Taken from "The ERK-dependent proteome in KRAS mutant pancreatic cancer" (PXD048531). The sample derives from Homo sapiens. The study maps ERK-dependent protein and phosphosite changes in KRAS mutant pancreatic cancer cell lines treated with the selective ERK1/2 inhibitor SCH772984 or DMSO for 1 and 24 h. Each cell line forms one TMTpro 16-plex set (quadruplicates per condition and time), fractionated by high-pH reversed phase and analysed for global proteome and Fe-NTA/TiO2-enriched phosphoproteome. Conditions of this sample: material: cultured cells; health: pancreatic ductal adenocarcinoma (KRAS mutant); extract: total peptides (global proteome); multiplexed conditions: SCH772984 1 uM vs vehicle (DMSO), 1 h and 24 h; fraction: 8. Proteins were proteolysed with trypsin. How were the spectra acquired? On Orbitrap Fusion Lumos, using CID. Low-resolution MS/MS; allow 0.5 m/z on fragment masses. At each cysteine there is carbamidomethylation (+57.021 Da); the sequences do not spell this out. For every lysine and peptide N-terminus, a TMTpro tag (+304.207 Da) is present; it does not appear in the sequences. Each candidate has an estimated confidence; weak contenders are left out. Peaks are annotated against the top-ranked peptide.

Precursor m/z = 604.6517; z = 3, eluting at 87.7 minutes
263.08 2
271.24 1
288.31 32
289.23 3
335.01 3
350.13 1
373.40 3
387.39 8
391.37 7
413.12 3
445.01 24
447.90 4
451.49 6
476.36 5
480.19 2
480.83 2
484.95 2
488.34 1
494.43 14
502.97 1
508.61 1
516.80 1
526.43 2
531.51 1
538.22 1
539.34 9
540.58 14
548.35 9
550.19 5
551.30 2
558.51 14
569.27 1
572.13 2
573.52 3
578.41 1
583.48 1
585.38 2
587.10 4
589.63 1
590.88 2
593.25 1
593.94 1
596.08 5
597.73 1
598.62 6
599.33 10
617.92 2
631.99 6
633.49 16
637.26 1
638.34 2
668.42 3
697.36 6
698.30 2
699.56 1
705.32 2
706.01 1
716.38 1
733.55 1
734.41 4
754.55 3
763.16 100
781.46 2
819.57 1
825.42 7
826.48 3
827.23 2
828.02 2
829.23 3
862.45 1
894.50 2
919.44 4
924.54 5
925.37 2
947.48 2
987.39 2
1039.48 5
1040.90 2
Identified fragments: 288.31 y2 | 697.36 y5 | 825.42 y6 | 413.12 y6++ | 924.54 y7 | 1039.48 y8 | 539.34 b2 | 445.01 b5++ | 494.43 b6++ | 558.51 b7++ | 631.99 b8++ | 763.16 b10++ | 698.30 y5 13C | 826.48 y6 13C | 925.37 y7 13C
Putative IDs:
#1 SFPHDVQFFDLR (99%)
Chemical formula: C79[13C]7H123N19[15N]2O22 | Calculated mass: 1810.9327 Da | Precursor mass error: +0.3 ppm | Share of listed intensity explained: 55% | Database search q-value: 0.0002 | Protein: Chaperone Ric-8A (RIC8A, Q9NPQ8) | Residues: 155-166 | Organism: Homo sapiens | Residues the ladder does not order: S1-F2, P3-H4, F9-D10, L11-R12